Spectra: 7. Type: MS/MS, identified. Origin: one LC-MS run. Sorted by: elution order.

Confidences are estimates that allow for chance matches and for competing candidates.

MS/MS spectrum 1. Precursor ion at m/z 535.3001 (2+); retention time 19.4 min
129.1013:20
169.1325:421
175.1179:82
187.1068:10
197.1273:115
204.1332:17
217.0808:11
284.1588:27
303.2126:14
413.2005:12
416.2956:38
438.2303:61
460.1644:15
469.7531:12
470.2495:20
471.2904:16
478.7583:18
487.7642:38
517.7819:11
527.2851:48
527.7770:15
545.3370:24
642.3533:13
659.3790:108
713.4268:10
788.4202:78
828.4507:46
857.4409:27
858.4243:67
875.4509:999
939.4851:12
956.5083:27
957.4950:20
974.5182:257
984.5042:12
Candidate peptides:
- IQDNKGPLGK - 0.90
Mods: none | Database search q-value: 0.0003 | From protein: 8-amino-7-oxononanoate synthase (Fjoh_2419, A5FH75) | Protein's organism: Flavobacterium johnsoniae | Measured neutral mass: 1068.586 Da | Stretches of unproven order: N4-K5, G6-L8, G9-K10
Fragment ions: y1-H2O 129.1013, y2-NH3 187.1068, y2 204.1332, y9-H2O++ 469.7531, y9-NH3++ 470.2495, y5 471.2904, y9++ 478.7583, y7 713.4268, y8 828.4507, y9-NH3 939.4851, y9 956.5083

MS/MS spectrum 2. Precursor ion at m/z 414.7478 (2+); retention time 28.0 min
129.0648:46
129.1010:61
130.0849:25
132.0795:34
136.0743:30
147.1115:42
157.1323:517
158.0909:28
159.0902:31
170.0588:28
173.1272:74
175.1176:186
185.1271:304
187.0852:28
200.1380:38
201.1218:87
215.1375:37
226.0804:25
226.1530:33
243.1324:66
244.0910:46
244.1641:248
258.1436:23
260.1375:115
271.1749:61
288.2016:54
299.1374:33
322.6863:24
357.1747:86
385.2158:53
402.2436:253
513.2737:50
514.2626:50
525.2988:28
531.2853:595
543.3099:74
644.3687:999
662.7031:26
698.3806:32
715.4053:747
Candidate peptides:
- LAIENIR - 0.99
Mods: none | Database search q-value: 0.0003 | From protein: Beta-hydroxyacyl-(Acyl-carrier-protein) dehydratase, FabA/FabZ (Fjoh_4689, A5FAT7) | Protein's organism: Flavobacterium johnsoniae | Measured neutral mass: 827.481 Da | Stretches of unproven order: none
Fragment ions: a2 157.1323, y1-NH3 158.0909, y1 175.1176, b2 185.1271, int. IE-CO 215.1375, int. EN-H2O 226.0804, int. IE 243.1324, int. EN 244.0910, y2-NH3 271.1749, y2 288.2016, y5++ 322.6863, int. IEN 357.1747, y3-NH3 385.2158, y3 402.2436, y4-H2O 513.2737, y4-NH3 514.2626, y4 531.2853, y5 644.3687, y6-NH3 698.3806, y6 715.4053

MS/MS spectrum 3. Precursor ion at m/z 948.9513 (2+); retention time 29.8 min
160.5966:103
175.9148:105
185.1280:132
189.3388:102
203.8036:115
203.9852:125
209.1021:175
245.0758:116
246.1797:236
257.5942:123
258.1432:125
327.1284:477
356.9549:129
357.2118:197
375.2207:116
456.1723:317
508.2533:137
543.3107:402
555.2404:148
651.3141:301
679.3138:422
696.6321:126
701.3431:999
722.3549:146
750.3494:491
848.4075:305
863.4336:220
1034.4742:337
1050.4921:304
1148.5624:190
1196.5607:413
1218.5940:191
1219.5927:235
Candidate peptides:
- LADNGAHALGEFPGGDEVK - 0.90
Mods: none | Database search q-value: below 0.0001 | From protein: Candidate beta-glycosidase Glycoside hydrolase family 3 (Fjoh_3389, A5FEH0) | Protein's organism: Flavobacterium johnsoniae | Measured neutral mass: 1895.888 Da | Stretches of unproven order: L1-A2, D3-H7, G10-E11, P13-D16, V18-K19
Fragment ions: b2 185.1280, int. AH 209.1021, int. DE 245.0758, y2 246.1797, int. PGGD 327.1284, y3-H2O 357.2118, y3 375.2207, int. PGGDE 456.1723, int. PGGDEV 555.2404, a7 651.3141, b7 679.3138, y7 701.3431, a8 722.3549, b8 750.3494, y8 848.4075, b9 863.4336, y10 1034.4742, b12 1196.5607, y12 1218.5940, y12 isotope 1219.5927

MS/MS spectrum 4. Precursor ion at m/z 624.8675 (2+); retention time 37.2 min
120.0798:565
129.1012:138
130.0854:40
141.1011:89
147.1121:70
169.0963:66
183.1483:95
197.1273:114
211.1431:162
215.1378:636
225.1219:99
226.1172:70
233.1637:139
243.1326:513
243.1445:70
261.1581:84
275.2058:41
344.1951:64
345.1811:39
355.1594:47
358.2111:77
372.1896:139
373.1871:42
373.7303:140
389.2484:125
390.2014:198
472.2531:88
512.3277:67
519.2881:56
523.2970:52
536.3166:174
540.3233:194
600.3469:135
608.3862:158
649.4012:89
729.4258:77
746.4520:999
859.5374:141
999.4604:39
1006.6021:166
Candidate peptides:
- ELFLPLFNKK - 0.99
Mods: none | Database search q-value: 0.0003 | From protein: ROK family protein (Fjoh_2717, A5FGC3) | Protein's organism: Flavobacterium johnsoniae | Measured neutral mass: 1247.720 Da | Stretches of unproven order: E1-L2
Fragment ions: Imm-F 120.0798, y1-H2O 129.1012, y1-NH3 130.0854, y1 147.1121, int. LP-CO 183.1483, int. LP 211.1431, a2 215.1378, b2-H2O 225.1219, int. LF-CO 233.1637, b2 243.1326, int. NK 243.1445, int. LF 261.1581, y2 275.2058, int. FLP 358.2111, b3-H2O 372.1896, y6++ 373.7303, y3 389.2484, b3 390.2014, int. PLFN 472.2531, y4-NH3 519.2881, y4 536.3166, int. PLFNK 600.3469, y5 649.4012, y6-NH3 729.4258, y6 746.4520, y7 859.5374, y8 1006.6021

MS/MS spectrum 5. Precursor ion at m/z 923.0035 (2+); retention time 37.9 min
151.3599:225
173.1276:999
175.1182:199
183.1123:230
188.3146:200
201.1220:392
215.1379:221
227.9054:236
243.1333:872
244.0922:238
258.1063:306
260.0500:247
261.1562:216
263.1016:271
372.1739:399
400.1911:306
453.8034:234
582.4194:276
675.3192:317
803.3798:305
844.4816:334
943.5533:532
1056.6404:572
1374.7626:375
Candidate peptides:
- IEEVGNFLVAANEALKK - 0.90
Mods: none | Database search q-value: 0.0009 | From protein: Multifunctional fusion protein (secDF, A5FHP4) | Protein's organism: Flavobacterium johnsoniae | Measured neutral mass: 1843.992 Da | Stretches of unproven order: I1-E2, G5-F7, A10-K17
Fragment ions: a2 215.1379, b2 243.1333, b3 372.1739, y8 844.4816, y9 943.5533, y10 1056.6404, y13 1374.7626

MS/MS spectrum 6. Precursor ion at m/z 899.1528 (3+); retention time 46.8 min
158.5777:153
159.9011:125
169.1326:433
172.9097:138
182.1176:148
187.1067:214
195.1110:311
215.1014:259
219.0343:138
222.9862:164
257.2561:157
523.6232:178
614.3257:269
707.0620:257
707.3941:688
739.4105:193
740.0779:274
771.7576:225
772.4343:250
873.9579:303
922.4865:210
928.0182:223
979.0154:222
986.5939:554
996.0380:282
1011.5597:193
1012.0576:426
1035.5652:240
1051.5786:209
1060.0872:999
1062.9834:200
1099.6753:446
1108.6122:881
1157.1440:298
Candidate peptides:
- DVAPPPPPAGPTQEELLTQIRDLLK - 0.90
Mods: none | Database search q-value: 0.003 | From protein: Large-conductance mechanosensitive channel (mscL, A5FKC3) | Protein's organism: Flavobacterium johnsoniae | Measured neutral mass: 2694.437 Da | Stretches of unproven order: D1-V2, A3-P4, P8-L16, T18-K25
Fragment ions: a2 187.1067, b2 215.1014, y8 986.5939, y18++ 1011.5597, y18++ isotope 1012.0576, y19-NH3++ 1051.5786, y19++ 1060.0872, y9 1099.6753, y20++ 1108.6122, y21++ 1157.1440

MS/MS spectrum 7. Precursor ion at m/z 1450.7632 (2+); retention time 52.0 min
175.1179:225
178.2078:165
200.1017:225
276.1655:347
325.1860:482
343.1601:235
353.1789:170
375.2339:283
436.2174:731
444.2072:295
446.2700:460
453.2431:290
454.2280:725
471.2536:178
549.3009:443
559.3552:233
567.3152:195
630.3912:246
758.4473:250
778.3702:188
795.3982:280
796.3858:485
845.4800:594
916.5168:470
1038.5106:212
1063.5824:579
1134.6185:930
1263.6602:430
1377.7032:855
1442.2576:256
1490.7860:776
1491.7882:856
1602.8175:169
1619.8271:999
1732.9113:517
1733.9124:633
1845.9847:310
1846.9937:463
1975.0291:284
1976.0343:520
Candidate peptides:
- QAGLTLNDIELIELNEAFASQALAVTR - 0.99
Mods: none | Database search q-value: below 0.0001 | From protein: acetyl-CoA C-acyltransferase (Fjoh_4755, A5FAL9) | Protein's organism: Flavobacterium johnsoniae | Measured neutral mass: 2899.512 Da | Stretches of unproven order: Q1-A2, G3-T5, L6-I9
Fragment ions: y1 175.1179, b2 200.1017, y2 276.1655, int. LND 343.1601, b4-NH3 353.1789, y3 375.2339, int. TLND 444.2072, y4 446.2700, b5-H2O 453.2431, b5-NH3 454.2280, b5 471.2536, y5 559.3552, b6-NH3 567.3152, y6 630.3912, y7 758.4473, b8-H2O 795.3982, b8-NH3 796.3858, y8 845.4800, y9 916.5168, b10-NH3 1038.5106, y10 1063.5824, y11 1134.6185, y12 1263.6602, y13 1377.7032, p-NH3++ 1442.2576, y14 1490.7860, y14 isotope 1491.7882, y15 1619.8271, y16 1732.9113, y16 isotope 1733.9124, y17 1845.9847, y17 isotope 1846.9937, y18 1975.0291, y18 isotope 1976.0343

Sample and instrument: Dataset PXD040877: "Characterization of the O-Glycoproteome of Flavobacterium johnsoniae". Sample from Flavobacterium johnsoniae UW101. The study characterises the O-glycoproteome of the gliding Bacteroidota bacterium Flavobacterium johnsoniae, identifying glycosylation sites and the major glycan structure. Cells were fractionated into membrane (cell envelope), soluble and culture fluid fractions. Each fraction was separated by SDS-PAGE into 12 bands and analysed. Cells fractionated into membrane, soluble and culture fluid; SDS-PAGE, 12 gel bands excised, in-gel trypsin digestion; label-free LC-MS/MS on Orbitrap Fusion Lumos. Sample details: strain: UW101; material: soluble fraction; extract: SDS-PAGE gel bands, trypsin digest. Peptides were generated by digestion with trypsin. Acquired on Orbitrap Fusion Lumos.